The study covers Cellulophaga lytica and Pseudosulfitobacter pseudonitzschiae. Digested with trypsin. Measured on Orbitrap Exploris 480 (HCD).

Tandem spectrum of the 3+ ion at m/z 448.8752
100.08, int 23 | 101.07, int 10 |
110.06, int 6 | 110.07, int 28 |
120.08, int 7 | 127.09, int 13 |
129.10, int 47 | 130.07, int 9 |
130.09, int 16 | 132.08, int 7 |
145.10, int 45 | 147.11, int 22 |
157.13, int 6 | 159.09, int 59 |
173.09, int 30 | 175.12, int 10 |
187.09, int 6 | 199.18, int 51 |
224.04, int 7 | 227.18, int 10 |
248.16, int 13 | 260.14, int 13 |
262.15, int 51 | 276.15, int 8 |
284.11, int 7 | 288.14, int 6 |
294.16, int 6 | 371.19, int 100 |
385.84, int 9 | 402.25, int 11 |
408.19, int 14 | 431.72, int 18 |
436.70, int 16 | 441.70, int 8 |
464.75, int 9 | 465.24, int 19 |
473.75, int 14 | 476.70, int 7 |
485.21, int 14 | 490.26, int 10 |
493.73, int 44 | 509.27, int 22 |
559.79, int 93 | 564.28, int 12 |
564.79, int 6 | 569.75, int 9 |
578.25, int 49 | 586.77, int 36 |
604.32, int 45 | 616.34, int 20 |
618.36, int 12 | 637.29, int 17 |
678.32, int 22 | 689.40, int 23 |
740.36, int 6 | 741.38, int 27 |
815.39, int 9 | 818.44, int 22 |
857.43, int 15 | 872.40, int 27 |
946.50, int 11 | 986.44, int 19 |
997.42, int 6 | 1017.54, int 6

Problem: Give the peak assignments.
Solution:
- 110.07: immonium H
- 129.10: y1-H2O
- 130.09: y1-NH3
- 145.10: a2
- 147.11: y1
- 159.09: immonium W
- 173.09: b2
- 408.19: y7++
- 436.70: y8++
- 485.21: y9-NH3++
- 493.73: y9++
- 564.28: y5
- 578.25: y10-NH3++
- 586.77: y10++
- 637.29: y11++
- 678.32: y6
- 815.39: y7
- 872.40: y8
- 986.44: y9

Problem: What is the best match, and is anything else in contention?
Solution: ATWNGHNSSGWK (confident, 99%)
Another precursor seems to contribute: IITAQEAKLDSR (3+, m/z 448.92): y1 175.12, b2 227.18, y2 262.15, y4 490.26, y5 618.36, y6 689.40, y7 818.44